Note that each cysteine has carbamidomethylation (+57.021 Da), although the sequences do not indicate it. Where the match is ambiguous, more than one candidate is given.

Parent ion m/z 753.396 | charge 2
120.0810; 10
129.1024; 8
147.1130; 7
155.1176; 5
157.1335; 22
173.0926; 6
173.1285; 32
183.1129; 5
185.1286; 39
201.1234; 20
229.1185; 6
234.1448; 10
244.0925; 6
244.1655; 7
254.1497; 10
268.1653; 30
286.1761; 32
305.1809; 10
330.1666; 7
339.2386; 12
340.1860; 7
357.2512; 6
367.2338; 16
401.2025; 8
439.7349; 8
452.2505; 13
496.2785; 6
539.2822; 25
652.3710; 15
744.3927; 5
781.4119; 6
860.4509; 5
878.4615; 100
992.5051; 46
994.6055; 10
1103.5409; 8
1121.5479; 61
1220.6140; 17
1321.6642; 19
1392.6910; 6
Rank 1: IATVENPELSFASK - 99%
Mods: none; Calculated mass: 1504.7773 Da; Explained intensity: 92%; Cleavages seen: 13 of 13; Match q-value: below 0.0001; Order taken from the database: none
Marked peaks:
m/z 120.0810: immonium F
m/z 129.1024: y(1)-18
m/z 147.1130: y(1)
m/z 157.1335: a(2)
m/z 173.0926: int AT
m/z 173.1285: int TV-28
m/z 183.1129: int TV-18
m/z 185.1286: b(2)
m/z 201.1234: int TV
m/z 229.1185: int VE
m/z 234.1448: y(2)
m/z 244.0925: int EN
m/z 268.1653: b(3)-18
m/z 286.1761: b(3)
m/z 305.1809: y(3)
m/z 330.1666: int TVE
m/z 340.1860: int PEL
m/z 367.2338: b(4)-18
m/z 401.2025: int ATVE
m/z 439.7349: y(8)^2+
m/z 452.2505: y(4)
m/z 496.2785: b(5)-18
m/z 539.2822: y(5)
m/z 652.3710: y(6)
m/z 744.3927: parent-18^2+
m/z 781.4119: y(7)
m/z 860.4509: y(8)-18
m/z 878.4615: y(8)
m/z 992.5051: y(9)
m/z 1103.5409: y(10)-18
m/z 1121.5479: y(10)
m/z 1220.6140: y(11)
m/z 1321.6642: y(12)
m/z 1392.6910: y(13)

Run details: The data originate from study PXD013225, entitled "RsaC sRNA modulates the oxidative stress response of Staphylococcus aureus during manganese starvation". Sample source (organism): Staphylococcus aureus. Conditions of this sample: material: cytoplasmic proteins; method: label-free nanoLC-MS/MS. The protease here was trypsin.